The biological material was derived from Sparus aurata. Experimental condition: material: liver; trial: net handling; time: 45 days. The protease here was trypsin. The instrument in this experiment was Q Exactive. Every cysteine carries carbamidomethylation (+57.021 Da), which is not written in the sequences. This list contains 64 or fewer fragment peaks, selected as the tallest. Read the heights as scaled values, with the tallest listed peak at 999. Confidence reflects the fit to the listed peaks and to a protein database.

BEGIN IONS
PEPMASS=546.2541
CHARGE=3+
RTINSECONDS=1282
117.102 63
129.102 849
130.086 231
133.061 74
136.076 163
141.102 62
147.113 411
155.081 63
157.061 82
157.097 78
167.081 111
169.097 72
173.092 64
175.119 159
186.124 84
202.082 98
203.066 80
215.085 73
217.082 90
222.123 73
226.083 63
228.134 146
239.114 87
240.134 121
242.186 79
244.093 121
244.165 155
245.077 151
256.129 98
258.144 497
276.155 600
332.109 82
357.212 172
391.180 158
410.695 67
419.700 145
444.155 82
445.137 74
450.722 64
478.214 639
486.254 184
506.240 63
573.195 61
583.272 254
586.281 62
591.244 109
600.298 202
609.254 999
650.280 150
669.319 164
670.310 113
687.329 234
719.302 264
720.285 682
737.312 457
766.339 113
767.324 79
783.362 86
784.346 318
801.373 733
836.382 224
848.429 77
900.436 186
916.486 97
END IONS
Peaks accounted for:
129.102  y(1)-H2O
130.086  y(1)-NH3
147.113  y(1)
202.082  internal NS
203.066  internal SD
217.082  internal DE-CO
226.083  internal EN-H2O
228.134  internal VQ
242.186  b(2)
244.093  internal EN
245.077  internal DE
258.144  y(2)-H2O
276.155  y(2)
332.109  internal SDE
357.212  b(3)
391.180  y(3)
450.722  b(8) 2+
478.214  y(4)
486.254  b(4)
506.240  b(9)-NH3 2+
583.272  b(5)-NH3
591.244  y(5)-H2O
600.298  b(5)
609.254  y(5)
669.319  b(6)-H2O
670.310  b(6)-NH3
687.329  b(6)
719.302  y(6)-H2O
720.285  y(6)-NH3
737.312  y(6)
783.362  b(7)-H2O
784.346  b(7)-NH3
801.373  b(7)
836.382  y(7)
900.436  b(8)
What it could be: {"KLDENSNVQMSDEK": "99%"}
Modifications: none
Formula: C65H109N19O28S
Theoretical neutral mass: 1635.7410 Da
Observed mass: 1635.740 Da